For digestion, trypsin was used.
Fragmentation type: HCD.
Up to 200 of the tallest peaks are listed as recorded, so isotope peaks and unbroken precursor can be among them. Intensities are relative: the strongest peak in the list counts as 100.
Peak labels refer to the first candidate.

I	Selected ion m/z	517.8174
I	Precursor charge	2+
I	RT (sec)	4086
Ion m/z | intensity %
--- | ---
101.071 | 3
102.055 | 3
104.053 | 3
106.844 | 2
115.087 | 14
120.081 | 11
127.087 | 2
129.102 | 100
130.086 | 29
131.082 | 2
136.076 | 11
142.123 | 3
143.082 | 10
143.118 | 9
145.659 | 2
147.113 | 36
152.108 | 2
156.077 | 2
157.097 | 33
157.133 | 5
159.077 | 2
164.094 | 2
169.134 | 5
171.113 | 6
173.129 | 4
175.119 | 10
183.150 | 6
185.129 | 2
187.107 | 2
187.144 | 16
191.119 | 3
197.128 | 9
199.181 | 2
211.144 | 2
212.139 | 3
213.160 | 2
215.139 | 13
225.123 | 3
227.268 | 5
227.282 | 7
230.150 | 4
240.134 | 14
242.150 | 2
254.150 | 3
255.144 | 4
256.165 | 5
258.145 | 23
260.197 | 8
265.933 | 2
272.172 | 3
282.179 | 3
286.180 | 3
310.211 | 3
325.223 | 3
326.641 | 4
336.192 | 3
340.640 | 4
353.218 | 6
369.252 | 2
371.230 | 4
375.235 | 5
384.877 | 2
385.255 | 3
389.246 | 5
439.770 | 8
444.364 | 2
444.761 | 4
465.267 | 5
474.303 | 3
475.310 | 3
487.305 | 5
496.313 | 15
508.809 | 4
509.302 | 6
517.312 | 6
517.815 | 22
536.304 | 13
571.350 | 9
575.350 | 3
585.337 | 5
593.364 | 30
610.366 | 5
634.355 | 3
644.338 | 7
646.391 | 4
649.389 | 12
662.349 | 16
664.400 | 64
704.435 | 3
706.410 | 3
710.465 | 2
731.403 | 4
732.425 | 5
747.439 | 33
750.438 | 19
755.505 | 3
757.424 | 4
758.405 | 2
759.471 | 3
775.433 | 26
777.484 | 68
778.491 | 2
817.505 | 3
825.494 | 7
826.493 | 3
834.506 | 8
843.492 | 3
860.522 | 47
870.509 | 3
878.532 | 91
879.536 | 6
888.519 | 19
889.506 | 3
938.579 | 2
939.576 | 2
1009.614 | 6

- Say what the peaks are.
    129.102 a2+
  130.086 y1-NH3+
  136.076 immonium Y
  143.118 internal LG-CO
  147.113 y1+
  157.097 b2+
  157.133 internal AL-CO
  171.113 internal LG
  185.129 internal AL
  187.144 internal TL-CO
  197.128 internal TL-H2O
  215.139 internal TL
  230.150 a3+
  240.134 b3-H2O+
  258.145 b3+
  260.197 y2+
  353.218 b4-H2O+
  371.230 b4+
  389.246 y7++
  439.770 y8++
  508.809 parent-H2O++
  509.302 parent-NH3++
  517.815 parent++
  664.400 y6+
  747.439 a8+
  757.424 b8-H2O+
  775.433 b8+
  777.484 y7+
  778.491 y7+ iso1
  860.522 y8-H2O+
  870.509 b9-H2O+
  878.532 y8+
  879.536 y8+ iso1
  888.519 b9+

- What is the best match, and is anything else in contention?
  * GVTLGLYALK	almost certain, 98%

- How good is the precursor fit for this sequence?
  Theoretical m/z = 517.8159, thus error = +3.0 ppm.